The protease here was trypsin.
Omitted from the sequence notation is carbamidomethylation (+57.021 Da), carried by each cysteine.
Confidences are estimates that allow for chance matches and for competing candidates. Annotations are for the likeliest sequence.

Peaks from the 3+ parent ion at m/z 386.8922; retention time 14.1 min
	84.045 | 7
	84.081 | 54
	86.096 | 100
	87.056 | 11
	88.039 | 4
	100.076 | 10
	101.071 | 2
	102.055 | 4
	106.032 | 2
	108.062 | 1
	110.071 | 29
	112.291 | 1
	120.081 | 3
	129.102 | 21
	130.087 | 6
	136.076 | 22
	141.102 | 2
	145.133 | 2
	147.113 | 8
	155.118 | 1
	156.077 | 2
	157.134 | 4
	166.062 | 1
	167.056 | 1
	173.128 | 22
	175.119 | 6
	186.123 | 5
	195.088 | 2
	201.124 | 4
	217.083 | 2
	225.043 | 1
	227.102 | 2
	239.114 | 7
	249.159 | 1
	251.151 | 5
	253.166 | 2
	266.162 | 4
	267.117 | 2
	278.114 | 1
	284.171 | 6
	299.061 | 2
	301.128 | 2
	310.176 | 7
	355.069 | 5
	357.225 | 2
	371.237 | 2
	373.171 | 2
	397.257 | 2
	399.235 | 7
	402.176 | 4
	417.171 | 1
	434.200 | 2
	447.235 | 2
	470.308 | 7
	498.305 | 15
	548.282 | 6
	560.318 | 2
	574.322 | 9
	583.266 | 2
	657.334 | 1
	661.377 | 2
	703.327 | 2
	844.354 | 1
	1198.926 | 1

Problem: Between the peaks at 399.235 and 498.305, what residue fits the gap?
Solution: The distance between the peaks is 99.070, which fits the residue mass of valine (V), 99.068.

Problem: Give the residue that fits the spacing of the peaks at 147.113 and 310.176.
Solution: A gap of 163.063 fits tyrosine (Y), residue mass 163.063.

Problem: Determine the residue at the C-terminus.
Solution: K = lysine.

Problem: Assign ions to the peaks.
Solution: 147.113: y1 +K, 310.176: y2 +Y, 447.235: y3 +H, 548.282: y4 +T, 399.235: b3 +LRE, 498.305: b4 +V, 129.102: y1-18, 130.087: y1-17, 253.166: b2-17, 371.237: a3, 470.308: a4, 239.114: int TH, 301.128: int HY, 402.176: int THY, 84.045: imm. E-18, 84.081: imm. K-17, 86.096: imm. L/I, 102.055: imm. E, 110.071: imm. H, 136.076: imm. Y

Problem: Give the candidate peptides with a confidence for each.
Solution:
1. LREVITHYK (firm)

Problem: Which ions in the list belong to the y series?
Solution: y1, y2, y3 and y4.